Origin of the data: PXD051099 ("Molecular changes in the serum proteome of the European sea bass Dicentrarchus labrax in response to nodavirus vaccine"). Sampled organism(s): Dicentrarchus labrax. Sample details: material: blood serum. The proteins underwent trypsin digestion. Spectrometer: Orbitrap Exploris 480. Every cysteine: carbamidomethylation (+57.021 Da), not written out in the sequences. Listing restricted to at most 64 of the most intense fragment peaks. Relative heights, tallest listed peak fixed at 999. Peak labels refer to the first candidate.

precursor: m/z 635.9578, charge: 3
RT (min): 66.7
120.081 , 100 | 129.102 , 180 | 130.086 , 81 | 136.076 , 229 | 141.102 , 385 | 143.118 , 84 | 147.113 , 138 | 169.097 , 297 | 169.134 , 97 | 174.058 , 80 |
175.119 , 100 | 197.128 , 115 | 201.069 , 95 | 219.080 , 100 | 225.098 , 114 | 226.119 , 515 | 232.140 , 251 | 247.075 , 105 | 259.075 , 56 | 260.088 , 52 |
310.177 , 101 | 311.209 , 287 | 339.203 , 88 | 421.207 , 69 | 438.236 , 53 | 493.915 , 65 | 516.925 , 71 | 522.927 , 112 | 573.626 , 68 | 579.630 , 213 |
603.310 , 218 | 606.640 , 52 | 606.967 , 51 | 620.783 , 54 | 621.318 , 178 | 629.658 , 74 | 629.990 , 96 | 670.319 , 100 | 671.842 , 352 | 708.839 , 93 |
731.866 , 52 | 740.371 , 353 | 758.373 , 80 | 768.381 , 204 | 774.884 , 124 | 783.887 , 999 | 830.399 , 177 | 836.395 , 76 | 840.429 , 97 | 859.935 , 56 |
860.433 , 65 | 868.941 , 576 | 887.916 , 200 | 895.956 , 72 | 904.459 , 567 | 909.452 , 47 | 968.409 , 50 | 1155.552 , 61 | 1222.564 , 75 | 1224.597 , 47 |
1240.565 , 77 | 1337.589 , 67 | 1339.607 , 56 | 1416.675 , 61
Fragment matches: 147.113 = y1 +K, 310.177 = y2 +Y, 438.236 = y3 +Q, 836.395 = y6 +PWD, 1155.552 = y8 +YR, 1416.675 = y10 +NF, 708.839 = y10^2+, 758.373 = y11^2+ +V, 830.399 = y13^2+ +GS, 887.916 = y14^2+ +D, 247.075 = b2 +MD, 129.102 = y1-H2O, 130.086 = y1-NH3, 421.207 = y3-NH3, 219.080 = a2, 120.081 = imm. F, 136.076 = imm. Y
Best hit: MDGSVNFYRPWDQYK - confident
Molecular formula: C87H120N22O25S
Monoisotopic mass: 1904.8516 Da
Error: +0.0 ppm
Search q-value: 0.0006
Precursor neutral mass: 1904.852 Da